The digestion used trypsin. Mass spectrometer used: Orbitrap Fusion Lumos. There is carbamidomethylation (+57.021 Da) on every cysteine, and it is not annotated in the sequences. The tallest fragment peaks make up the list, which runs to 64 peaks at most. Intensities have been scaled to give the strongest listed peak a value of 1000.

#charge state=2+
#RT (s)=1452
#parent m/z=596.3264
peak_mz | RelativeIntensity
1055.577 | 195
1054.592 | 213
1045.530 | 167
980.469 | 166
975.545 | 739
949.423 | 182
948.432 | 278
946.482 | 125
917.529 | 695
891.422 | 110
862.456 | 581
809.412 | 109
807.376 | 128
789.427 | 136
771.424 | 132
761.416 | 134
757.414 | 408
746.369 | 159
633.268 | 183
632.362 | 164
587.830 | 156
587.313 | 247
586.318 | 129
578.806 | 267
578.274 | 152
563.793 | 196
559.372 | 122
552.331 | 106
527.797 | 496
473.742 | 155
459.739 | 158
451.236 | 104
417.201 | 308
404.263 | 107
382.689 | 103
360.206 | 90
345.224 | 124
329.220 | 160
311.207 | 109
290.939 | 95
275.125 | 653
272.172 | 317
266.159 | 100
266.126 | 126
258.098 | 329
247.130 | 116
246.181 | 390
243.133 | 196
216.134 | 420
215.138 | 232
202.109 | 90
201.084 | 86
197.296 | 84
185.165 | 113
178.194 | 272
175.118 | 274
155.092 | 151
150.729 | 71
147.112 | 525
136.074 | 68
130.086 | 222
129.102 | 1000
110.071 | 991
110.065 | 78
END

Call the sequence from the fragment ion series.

The precursor ion at m/z 596.3264 carries charge 2+, so its neutral mass is 1190.638 Da.

y ladder from the C-terminus, baseline water + proton = 19.018:
y1 147.112: +128.094 = K
y2 246.181: +99.069 = V
y ion 559.372: +313.191 = a gap, left open
y ion 789.427: +230.055 = a gap consistent with D + D
y ion 917.529: +128.102 = K
y ion 1054.592: +137.063 = H
From the last y ion to the intact peptide (MH+): 137.05 = H

Here is the b series, read from the N-terminus and starting from a proton (1.007):
b2 275.125: +274.118 = a gap consistent with H + H
b ion 633.268: +358.143 = a gap, left open
b ion 746.369: +113.101 = L/I
b ion 946.482: +200.113 = a gap (could be L/I + S, or T + V, in either order)
From the last b ion to the whole peptide (MH+ - H2O): 227.15 = a gap (could be A + R, or K + V, in either order)

From these steps alone: HHK{230.055}L{200.113}VK. L = Leu or Ile.

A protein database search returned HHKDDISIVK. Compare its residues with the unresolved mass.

230.055 = DD (calculated 230.054)
200.113 = SI (calculated 200.116)
Peptide mass: 1190.641 Da (calculated).

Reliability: 99%
Fragment ions:
110.071  Imm-H
129.102  y1-H2O
130.086  y1-NH3
147.112  y1
246.181  y2
247.130  a2
275.125  b2
417.201  b7++
473.742  b8++
527.797  y9++
559.372  y5
587.313  prec-H2O++
633.268  b5
746.369  b6
771.424  y7-H2O
789.427  y7
917.529  y8
946.482  b8
1045.530  b9
1054.592  y9